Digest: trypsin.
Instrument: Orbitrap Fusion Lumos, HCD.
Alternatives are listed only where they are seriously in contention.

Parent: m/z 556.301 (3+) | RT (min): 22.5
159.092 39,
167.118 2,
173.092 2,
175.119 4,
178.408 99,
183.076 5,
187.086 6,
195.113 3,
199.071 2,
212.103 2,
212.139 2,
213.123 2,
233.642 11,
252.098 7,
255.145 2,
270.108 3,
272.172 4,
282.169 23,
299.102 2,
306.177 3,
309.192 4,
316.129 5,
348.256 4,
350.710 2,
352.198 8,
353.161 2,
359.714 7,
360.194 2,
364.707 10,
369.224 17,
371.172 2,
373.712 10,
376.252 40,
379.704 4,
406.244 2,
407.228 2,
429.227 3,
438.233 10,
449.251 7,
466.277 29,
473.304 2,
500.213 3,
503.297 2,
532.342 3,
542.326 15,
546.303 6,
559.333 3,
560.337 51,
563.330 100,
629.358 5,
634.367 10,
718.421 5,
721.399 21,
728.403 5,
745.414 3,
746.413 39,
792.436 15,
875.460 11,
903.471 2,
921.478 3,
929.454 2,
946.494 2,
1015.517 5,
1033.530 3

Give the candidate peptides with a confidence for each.
(+304.21)-APSWEASAPPPPR
P(correct): 0.99

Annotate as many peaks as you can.
159.092 (imm W), 167.118 (int. PP-CO), 175.119 (y1), 195.113 (int. PP), 233.642 (y4²⁺), 255.145 (y2-NH3), 272.172 (y2), 282.169 (y5²⁺), 316.129 (int. WE), 348.256 (a1), 352.198 (y3-NH3), 353.161 (int. PSW-H2O), 369.224 (y3), 371.172 (int. PSW), 376.252 (b1), 449.251 (y4-NH3), 466.277 (y4), 473.304 (b2), 500.213 (int. PSWE), 532.342 (a3), 542.326 (b3-H2O), 546.303 (y5-NH3), 560.337 (b3), 563.330 (y5), 634.367 (y6), 718.421 (a4), 721.399 (y7), 728.403 (b4-H2O), 746.413 (b4), 792.436 (y8), 875.460 (b5), 903.471 (y9-H2O), 921.478 (y9), 946.494 (b6), 1015.517 (b7-H2O), 1033.530 (b7)

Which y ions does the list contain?
y1, y2, y3, y4, y5, y6, y7, y8 and y9.

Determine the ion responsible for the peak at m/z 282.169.
mz=282.169; ion=y5²⁺; description=the last 5 residues (PPPPR), charge 2+

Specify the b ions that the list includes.
b1, b2, b3, b4, b5, b6 and b7.